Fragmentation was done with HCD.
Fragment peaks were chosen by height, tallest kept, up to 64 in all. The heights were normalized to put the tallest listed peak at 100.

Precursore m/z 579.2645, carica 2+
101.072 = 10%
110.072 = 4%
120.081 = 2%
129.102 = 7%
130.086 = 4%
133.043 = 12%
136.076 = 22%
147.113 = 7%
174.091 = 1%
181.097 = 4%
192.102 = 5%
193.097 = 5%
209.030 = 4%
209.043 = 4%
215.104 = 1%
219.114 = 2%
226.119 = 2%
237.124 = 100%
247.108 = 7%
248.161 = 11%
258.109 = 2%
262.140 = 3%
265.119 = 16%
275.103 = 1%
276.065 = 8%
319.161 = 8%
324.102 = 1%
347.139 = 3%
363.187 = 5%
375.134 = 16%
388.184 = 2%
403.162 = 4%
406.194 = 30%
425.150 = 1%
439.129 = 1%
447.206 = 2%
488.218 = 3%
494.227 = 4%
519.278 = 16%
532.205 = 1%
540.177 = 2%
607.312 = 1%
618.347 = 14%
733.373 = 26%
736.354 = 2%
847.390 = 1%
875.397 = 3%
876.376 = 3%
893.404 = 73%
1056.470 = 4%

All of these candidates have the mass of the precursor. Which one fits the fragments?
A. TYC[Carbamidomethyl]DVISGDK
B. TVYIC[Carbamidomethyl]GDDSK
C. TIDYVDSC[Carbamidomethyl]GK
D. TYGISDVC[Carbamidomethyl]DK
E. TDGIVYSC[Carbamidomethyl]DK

(A)

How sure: 0.99
Labelled peaks: 129.102 (y1-H2O), 130.086 (y1-NH3), 133.043 (C(cam) immonium), 136.076 (Y immonium), 147.113 (y1), 215.104 (internal DV), 237.124 (a2), 247.108 (b2-H2O), 262.140 (y2), 265.119 (b2), 276.065 (internal C[Carbamidomethyl]D), 319.161 (y3), 324.102 (internal YC[Carbamidomethyl]), 375.134 (internal C[Carbamidomethyl]DV), 388.184 (y4-H2O), 406.194 (y4), 425.150 (b3), 439.129 (internal YC[Carbamidomethyl]D), 447.206 (y8++), 488.218 (internal C[Carbamidomethyl]DVI), 519.278 (y5), 540.177 (b4), 618.347 (y6), 733.373 (y7), 875.397 (y8-H2O), 876.376 (y8-NH3), 893.404 (y8), 1056.470 (y9)